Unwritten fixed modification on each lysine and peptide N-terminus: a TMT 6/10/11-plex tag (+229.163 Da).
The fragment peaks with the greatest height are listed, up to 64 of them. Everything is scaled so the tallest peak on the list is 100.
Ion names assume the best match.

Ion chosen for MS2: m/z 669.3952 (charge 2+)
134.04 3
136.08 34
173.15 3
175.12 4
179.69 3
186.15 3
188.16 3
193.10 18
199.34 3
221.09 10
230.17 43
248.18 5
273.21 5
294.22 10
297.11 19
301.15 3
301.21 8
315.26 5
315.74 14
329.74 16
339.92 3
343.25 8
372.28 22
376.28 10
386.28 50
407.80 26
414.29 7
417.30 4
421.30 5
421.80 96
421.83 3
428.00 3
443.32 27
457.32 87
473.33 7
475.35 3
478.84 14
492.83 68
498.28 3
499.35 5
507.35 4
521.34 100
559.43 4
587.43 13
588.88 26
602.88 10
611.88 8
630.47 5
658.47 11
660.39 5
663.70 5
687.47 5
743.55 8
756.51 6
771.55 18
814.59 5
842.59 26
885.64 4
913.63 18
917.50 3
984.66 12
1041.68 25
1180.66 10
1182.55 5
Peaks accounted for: 134.04 [y1], 136.08 [imm Y], 193.10 [int(GY-CO)], 221.09 [int(GY)], 230.17 [intact tag], 297.11 [y2], 421.80 [b4++], 457.32 [b5++], 492.83 [b6++], 521.34 [b7++], 559.43 [a1], 587.43 [b1], 602.88 [b8++], 630.47 [a2], 658.47 [b2], 660.39 [precursor-H2O++], 743.55 [a3], 771.55 [b3], 814.59 [a4], 842.59 [b4], 913.63 [b5], 984.66 [b6], 1041.68 [b7]
Leading candidate: KALAAAGYD - high
Precursor mass error: +0.2 ppm | Intensity explained: 64% | Backbone bonds with an ion: 8 of 8 | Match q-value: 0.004 | Residues the ladder does not order: none

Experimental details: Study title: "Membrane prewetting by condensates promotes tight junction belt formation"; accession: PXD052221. Species of origin: Canis lupus familiaris. Recorded for this sample: strain: MDCK-II. The proteins underwent trypsin digestion. The spectra were recorded on Orbitrap Fusion Lumos.